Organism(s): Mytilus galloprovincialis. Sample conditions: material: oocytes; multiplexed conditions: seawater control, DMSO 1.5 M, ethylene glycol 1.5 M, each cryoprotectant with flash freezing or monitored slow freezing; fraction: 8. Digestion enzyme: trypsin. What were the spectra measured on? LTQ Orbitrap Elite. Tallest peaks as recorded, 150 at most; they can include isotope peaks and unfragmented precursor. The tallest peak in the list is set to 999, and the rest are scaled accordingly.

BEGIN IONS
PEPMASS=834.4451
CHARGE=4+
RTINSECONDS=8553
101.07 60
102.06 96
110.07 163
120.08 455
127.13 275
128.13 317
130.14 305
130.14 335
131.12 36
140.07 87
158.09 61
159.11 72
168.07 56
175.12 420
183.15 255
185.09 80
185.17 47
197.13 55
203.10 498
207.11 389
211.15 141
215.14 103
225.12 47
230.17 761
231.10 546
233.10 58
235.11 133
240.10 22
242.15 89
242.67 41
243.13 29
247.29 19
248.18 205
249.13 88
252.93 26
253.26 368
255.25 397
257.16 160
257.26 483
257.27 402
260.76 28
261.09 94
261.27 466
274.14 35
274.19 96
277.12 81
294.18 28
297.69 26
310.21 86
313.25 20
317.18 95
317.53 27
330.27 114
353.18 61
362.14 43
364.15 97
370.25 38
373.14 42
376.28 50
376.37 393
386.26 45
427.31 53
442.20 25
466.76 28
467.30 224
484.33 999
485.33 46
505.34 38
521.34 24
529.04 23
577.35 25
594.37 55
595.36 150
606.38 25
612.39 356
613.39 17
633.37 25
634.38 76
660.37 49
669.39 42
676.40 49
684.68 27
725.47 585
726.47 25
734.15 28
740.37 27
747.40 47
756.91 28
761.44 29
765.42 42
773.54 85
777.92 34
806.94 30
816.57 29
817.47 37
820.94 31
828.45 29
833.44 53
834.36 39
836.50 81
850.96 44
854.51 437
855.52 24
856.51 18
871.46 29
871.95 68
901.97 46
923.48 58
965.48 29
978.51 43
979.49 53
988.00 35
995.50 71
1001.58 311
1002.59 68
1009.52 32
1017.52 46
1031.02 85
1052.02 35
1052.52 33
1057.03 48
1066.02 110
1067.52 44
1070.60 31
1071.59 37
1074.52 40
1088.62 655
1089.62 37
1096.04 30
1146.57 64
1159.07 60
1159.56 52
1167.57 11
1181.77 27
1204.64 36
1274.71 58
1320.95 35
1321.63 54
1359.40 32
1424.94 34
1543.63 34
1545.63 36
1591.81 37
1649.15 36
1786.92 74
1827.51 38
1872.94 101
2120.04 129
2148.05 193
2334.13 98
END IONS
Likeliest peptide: TEMEFK(+229.16)GNMK(+229.16)SMTSSVSFELQPIVR (0.99)
Formula: C140[13C]8H242N34[15N]2O44S3 | Theoretical neutral mass: 3333.7177 Da | Precursor mass error: +10.1 ppm | Explained intensity: 64% | Bonds covered: 15 of 24 | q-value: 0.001 | Measured neutral mass: 3333.751 Da | Stretches of unproven order: T1-E2, E4-K6, G7-S11, T13-S14, P22-I23
Fragment ions:
175.12	y1
274.19	y2
484.33	y4
242.67	y4++
612.39	y5
725.47	y6
854.51	y7
1001.58	y8
1088.62	y9
1274.71	y11
231.10	b2
362.14	b3
995.50	b6
871.46	b11++
1872.94	b12
1031.02	b14++
2148.05	b15
158.09	y1-NH3
257.16	y2-NH3
370.25	y3-NH3
467.30	y4-NH3
595.36	y5-NH3
836.50	y7-H2O
1070.60	y9-H2O
1071.59	y9-NH3
978.51	b13-H2O++
1066.02	b15-NH3++
1159.07	b17-NH3++
203.10	a2
183.15	int PI-CO
207.11	int SF-CO
211.15	int PI
215.14	int EL-CO
225.12	int EL-H2O
233.10	int MT
235.11	int SF
242.15	int LQ
243.13	int EL
249.13	int EF-CO
261.09	int EM
274.14	int SSV
277.12	int EF
310.21	int PIV
364.15	int SFE
505.34	int FK(+229.16)
634.38	int EFK(+229.16)
660.37	int K(+229.16)GNM
676.40	int FK(+229.16)GN
765.42	int MEFK(+229.16)
101.07	immonium Q
102.06	immonium E
120.08	immonium F
230.17	tag ion
127.13	reporter ion
128.13	reporter ion
130.14	reporter ion
130.14	reporter ion
485.33	y4 M+1
613.39	y5 M+1
726.47	y6 M+1
855.52	y7 M+1
1002.59	y8 M+1
1089.62	y9 M+1